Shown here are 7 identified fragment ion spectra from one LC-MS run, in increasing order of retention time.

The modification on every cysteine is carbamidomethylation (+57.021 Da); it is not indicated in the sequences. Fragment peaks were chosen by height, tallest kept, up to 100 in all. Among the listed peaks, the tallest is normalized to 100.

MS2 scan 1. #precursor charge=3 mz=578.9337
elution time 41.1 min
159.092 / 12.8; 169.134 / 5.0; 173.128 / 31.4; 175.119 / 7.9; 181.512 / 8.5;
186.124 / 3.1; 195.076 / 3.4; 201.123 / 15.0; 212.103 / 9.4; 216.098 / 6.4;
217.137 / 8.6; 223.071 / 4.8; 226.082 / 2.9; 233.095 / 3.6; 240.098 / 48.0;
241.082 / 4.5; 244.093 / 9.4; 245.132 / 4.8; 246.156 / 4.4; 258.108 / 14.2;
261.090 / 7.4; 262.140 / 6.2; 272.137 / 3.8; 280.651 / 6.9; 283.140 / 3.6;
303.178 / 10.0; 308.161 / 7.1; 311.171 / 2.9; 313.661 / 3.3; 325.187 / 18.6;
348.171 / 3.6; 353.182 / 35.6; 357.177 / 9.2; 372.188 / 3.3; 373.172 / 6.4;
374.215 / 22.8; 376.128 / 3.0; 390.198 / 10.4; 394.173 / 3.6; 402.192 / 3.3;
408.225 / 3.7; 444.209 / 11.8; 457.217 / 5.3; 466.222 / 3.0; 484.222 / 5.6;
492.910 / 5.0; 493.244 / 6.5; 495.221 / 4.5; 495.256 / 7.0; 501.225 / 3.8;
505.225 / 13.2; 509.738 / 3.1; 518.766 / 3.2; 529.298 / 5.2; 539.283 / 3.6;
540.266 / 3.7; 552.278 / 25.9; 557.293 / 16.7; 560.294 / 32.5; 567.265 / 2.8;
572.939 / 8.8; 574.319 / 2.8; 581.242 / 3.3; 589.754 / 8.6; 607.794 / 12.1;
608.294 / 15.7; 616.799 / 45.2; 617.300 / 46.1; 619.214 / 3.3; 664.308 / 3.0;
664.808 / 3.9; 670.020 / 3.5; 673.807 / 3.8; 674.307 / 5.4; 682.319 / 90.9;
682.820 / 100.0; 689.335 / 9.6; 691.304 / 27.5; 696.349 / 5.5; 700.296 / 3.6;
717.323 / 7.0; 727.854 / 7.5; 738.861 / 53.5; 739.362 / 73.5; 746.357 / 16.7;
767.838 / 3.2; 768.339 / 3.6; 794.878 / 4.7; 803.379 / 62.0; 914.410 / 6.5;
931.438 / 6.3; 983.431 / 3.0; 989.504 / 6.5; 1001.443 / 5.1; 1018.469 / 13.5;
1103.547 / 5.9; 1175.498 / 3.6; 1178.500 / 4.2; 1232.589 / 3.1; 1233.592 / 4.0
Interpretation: TVENICSQGGEWAQR (prob. 99%)
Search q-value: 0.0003; Source protein: Protein kinase domain-containing protein (CHLRE_14g612000v5, A0A2K3CXA7); Residues the ladder does not order: T1-V2, E3-N4
Peak identities: 159.09 -> W immonium, 173.13 -> a2, 175.12 -> y1, 201.12 -> b2, 226.08 -> internal GGE-H2O, 244.09 -> internal GGE, 272.14 -> y4-NH3 2+, 280.65 -> y4 2+, 303.18 -> y2, 357.18 -> internal ENI, 374.22 -> y3, 376.13 -> internal CSQ, 402.19 -> y7 2+, 444.21 -> b4, 457.22 -> y8-H2O 2+, 466.22 -> y8 2+, 501.23 -> y9-NH3 2+, 509.74 -> y9 2+, 529.30 -> a5, 539.28 -> b5-H2O, 540.27 -> b5-NH3, 557.29 -> b5, 560.29 -> y4, 581.24 -> y10-NH3 2+, 589.75 -> y10 2+, 689.34 -> y5, 700.30 -> b6-NH3, 717.32 -> b6, 746.36 -> y6, 767.84 -> y13 2+, 768.34 -> y13 2+ 13C, 803.38 -> y7, 914.41 -> b8-H2O, 931.44 -> y8, 1001.44 -> y9-NH3, 1018.47 -> y9, 1175.50 -> b11, 1178.50 -> y10
Likely also present: EQIMENGKIWDQDK [z=3] - 258.11 -> b2, 262.14 -> y2, 390.20 -> y3, 505.23 -> y4, 691.30 -> y5, 989.50 -> y8, 1103.55 -> y9, 1232.59 -> y10

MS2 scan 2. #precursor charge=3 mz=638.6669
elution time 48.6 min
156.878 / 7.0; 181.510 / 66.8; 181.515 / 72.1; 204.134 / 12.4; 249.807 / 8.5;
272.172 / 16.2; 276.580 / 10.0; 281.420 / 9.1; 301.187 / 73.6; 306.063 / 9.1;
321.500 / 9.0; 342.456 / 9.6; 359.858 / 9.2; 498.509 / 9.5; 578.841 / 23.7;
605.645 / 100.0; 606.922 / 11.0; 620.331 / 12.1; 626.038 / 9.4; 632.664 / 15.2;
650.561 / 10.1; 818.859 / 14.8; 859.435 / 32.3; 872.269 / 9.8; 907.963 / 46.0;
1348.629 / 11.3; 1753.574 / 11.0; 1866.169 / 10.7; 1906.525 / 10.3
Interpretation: VPSDTEEPKEFQILPGK (prob. 90%)
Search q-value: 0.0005; Source protein: Uncharacterized protein (CHLRE_01g025400v5, A0A2K3E6E5); Residues the ladder does not order: S3-E7, P8-L14, G16-K17
Peak identities: 204.13 -> y2, 301.19 -> y3, 578.84 -> y10 2+, 605.65 -> y16 3+, 632.66 -> precursor-H2O 3+, 859.44 -> y15 2+, 907.96 -> y16 2+

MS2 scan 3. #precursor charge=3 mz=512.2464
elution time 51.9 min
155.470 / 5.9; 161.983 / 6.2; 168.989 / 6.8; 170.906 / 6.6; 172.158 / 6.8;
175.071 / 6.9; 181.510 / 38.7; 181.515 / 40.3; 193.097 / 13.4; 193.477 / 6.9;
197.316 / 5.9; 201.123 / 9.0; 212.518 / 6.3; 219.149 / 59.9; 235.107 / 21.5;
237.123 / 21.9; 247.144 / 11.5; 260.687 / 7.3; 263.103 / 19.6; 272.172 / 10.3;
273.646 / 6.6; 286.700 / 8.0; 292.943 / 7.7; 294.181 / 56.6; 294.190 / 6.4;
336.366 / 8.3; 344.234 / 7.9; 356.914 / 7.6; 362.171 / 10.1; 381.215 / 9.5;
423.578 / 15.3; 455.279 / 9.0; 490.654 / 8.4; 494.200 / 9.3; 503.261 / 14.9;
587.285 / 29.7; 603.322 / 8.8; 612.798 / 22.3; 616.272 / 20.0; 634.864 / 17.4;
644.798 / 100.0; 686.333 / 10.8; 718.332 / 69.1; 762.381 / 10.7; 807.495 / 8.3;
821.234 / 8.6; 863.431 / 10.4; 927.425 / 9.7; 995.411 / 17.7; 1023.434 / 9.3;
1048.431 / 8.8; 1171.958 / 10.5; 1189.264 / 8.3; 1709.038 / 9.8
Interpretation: VFDFVM[Oxidation]DKAGDFK (prob. 90%)
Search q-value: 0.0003; Source protein: Ion transport domain-containing protein (CHLRE_10g434600v5, A0A2K3DA34); Residues the ladder does not order: F4-V5, M6-D11, F12-K13
Peak identities: 219.15 -> a2, 235.11 -> internal FD-CO, 247.14 -> b2, 263.10 -> internal FD, 294.18 -> y2, 362.17 -> b3, 587.29 -> y10 2+, 612.80 -> y11-CH4SO 2+, 644.80 -> y11 2+, 686.33 -> y12-CH4SO 2+, 718.33 -> y12 2+, 762.38 -> y7-H2O, 863.43 -> y8-CH4SO, 927.43 -> y8

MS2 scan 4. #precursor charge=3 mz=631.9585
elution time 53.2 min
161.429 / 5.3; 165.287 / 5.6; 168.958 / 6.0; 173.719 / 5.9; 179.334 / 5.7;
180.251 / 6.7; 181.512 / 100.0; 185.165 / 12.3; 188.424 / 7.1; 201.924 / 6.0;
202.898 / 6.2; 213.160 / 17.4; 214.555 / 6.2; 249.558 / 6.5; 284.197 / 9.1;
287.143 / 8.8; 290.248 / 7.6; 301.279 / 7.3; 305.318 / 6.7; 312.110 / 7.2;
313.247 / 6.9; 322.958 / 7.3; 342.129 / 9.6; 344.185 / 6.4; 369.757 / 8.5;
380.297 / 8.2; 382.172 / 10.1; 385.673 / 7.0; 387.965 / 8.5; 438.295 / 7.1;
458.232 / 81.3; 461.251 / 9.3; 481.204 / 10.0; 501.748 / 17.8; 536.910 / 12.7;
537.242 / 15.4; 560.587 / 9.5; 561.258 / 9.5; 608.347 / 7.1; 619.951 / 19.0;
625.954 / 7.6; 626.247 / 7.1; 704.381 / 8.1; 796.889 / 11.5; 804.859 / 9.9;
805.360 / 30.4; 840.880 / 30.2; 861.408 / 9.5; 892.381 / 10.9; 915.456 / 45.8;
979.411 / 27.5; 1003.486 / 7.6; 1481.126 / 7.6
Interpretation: DGEGREFTSPDELWQK (prob. 90%)
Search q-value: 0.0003; Source protein: Alpha N-terminal protein methyltransferase 1 (CHLRE_06g274400v5, A0A2K3DNL8); Residues the ladder does not order: D1-G2, G4-T8, P10-L13, W14-K16
Peak identities: 342.13 -> internal PDE, 458.23 -> y7 2+, 461.25 -> y3, 481.20 -> b9-H2O 2+, 501.75 -> y8 2+, 625.95 -> precursor-H2O 3+, 626.25 -> b6-H2O, 796.89 -> y13 2+, 861.41 -> y14 2+, 892.38 -> b8, 915.46 -> y7, 979.41 -> b9

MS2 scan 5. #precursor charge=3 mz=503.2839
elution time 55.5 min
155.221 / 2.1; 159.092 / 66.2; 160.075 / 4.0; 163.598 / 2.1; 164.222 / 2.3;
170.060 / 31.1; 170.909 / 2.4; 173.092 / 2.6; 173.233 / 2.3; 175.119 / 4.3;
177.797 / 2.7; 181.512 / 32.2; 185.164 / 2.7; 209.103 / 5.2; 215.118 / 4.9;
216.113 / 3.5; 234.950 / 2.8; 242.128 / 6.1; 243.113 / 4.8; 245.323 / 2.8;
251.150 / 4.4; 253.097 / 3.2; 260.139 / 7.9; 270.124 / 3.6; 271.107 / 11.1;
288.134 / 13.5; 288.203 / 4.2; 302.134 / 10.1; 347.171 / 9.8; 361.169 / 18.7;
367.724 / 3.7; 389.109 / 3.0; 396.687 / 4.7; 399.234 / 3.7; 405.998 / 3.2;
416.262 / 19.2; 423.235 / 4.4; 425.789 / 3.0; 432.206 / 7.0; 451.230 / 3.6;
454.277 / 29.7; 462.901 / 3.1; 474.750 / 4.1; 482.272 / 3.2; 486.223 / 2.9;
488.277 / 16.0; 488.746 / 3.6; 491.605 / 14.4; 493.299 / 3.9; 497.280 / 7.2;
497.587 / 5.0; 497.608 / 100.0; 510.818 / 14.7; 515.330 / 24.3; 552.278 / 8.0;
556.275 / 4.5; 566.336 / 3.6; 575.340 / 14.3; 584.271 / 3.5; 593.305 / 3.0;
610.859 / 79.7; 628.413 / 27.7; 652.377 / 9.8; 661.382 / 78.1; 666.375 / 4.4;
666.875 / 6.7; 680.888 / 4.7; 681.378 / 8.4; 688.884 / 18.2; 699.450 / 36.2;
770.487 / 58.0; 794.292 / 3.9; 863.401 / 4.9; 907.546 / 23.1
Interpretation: WTAELHAALVQLR (prob. 99%)
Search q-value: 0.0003; Source protein: Uncharacterized protein (CHLRE_08g383950v5, A0A2K3DI93); Residues the ladder does not order: none
Peak identities: 159.09 -> W immonium, 173.09 -> internal TA, 175.12 -> y1, 209.10 -> internal HA, 251.15 -> internal LH, 260.14 -> a2, 270.12 -> b2-H2O, 288.13 -> b2, 288.20 -> y2, 302.13 -> internal TAE, 399.23 -> y3-NH3, 416.26 -> y3, 451.23 -> internal AELH, 454.28 -> y8 2+, 497.28 -> precursor-H2O 3+, 497.61 -> precursor-NH3 3+, 510.82 -> y9 2+, 515.33 -> y4, 566.34 -> y10-H2O 2+, 575.34 -> y10 2+, 610.86 -> y11 2+, 628.41 -> y5, 652.38 -> y12-H2O 2+, 661.38 -> y12 2+, 699.45 -> y6, 770.49 -> y7, 907.55 -> y8

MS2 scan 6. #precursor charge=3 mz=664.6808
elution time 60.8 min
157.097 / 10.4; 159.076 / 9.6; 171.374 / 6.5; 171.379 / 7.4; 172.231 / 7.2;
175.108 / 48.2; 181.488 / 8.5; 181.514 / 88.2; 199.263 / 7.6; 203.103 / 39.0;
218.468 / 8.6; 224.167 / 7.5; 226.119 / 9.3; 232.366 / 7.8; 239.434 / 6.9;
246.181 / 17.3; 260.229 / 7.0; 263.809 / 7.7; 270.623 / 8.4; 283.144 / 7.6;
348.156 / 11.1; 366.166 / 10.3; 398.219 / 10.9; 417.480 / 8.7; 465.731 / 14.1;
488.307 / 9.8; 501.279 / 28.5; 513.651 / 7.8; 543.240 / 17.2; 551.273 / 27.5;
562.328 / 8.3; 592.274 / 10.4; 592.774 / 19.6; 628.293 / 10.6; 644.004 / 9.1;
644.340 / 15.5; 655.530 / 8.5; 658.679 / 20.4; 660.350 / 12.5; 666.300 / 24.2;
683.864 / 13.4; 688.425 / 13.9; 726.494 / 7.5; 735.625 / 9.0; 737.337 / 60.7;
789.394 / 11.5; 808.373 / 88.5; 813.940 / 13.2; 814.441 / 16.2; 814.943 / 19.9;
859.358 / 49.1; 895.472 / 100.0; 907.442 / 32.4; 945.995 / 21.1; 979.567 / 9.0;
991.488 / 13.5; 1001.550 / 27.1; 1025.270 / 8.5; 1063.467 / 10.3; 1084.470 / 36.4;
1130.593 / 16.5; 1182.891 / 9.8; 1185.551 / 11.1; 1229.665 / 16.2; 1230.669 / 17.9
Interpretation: TTYFLHVEPTDTVLEVK (prob. 99%)
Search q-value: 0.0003; Source protein: Ubiquitin-like domain-containing protein (CHLRE_12g554750v5, A0A2K3D5V9); Residues the ladder does not order: F4-L5, P9-D11, T12-V13, L14-E15, V16-K17
Peak identities: 175.11 -> a2, 203.10 -> b2, 246.18 -> y2, 348.16 -> b3-H2O, 366.17 -> b3, 398.22 -> internal FLH, 488.31 -> y4, 501.28 -> y9 2+, 658.68 -> precursor-H2O 3+, 683.86 -> y12 2+, 688.43 -> y6, 813.94 -> y14 2+, 814.44 -> y14 2+ 13C, 814.94 -> y14 2+ 13C2, 895.47 -> y15 2+, 946.00 -> y16 2+, 991.49 -> b8, 1001.55 -> y9, 1130.59 -> y10, 1229.67 -> y11, 1230.67 -> y11 13C

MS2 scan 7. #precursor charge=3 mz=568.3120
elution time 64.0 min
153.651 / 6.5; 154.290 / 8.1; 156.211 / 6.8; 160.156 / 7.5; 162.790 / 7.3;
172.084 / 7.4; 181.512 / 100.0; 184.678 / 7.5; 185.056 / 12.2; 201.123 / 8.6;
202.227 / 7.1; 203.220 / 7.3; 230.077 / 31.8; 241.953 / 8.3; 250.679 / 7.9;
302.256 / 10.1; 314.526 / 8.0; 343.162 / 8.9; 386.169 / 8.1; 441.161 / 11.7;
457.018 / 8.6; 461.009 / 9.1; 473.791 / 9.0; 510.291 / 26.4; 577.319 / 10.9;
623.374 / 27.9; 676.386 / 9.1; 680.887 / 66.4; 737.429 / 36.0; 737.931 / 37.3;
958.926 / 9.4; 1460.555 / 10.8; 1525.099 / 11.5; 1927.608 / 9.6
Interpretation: DNLDLLSQKVESLTK (prob. 90%)
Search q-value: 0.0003; Source protein: EF-hand domain-containing protein (CHLRE_17g718900v5, A0A2K3CQ62); Residues the ladder does not order: D1-N2, S7-K9, E11-K15
Peak identities: 201.12 -> internal LS, 230.08 -> b2, 343.16 -> b3, 441.16 -> b4-NH3, 510.29 -> y9 2+, 577.32 -> y5, 623.37 -> y11 2+, 676.39 -> y6, 680.89 -> y12 2+, 737.43 -> y13 2+, 737.93 -> y13 2+ 13C

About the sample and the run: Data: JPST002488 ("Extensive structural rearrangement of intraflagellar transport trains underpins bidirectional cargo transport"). Sample species: Chlamydomonas reinhardtii. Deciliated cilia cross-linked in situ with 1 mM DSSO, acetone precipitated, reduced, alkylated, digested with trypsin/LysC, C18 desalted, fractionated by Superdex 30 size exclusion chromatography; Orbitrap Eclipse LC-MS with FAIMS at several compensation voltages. Recorded for this sample: strain: CC-4422 (dhc1b-3, mt+); genotype: dhc1b-3 temperature-sensitive dynein-2 heavy chain mutant; material: cilia; treatment: 34 °C for 10 hours, in situ DSSO cross-linking; medium: Tris-acetate-phosphate (TAP); extract: DSSO cross-linked peptides, size exclusion chromatography fraction; fraction: SEC B12. Peptides were generated by digestion with trypsin. The experiment used Orbitrap Eclipse as its mass spectrometer.